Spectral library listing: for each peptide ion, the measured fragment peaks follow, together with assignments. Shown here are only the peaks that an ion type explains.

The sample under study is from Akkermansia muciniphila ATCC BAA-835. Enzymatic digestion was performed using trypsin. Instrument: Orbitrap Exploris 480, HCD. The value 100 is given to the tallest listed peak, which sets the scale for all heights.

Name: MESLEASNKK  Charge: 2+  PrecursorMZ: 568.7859
104.05 39 imm(M)
129.10 44 y1-H2O
130.09 13 y1-NH3
147.11 9 y1
173.13 8 internal SL-CO
201.12 5 internal SL
233.10 51 a2
261.09 47 b2
330.11 11 b3-H2O
330.17 5 y6-NH3++
348.12 20 b3
389.25 5 y3
438.74 17 y8++
476.28 14 y4
494.26 10 y9-H2O++
503.26 9 y9++
547.32 31 y5
658.35 8 y6-H2O
676.36 43 y6
789.45 23 y7
858.47 5 y8-H2O
859.45 8 y8-NH3
876.48 100 y8
987.51 7 y9-H2O
1005.52 29 y9
Est. probability: 99%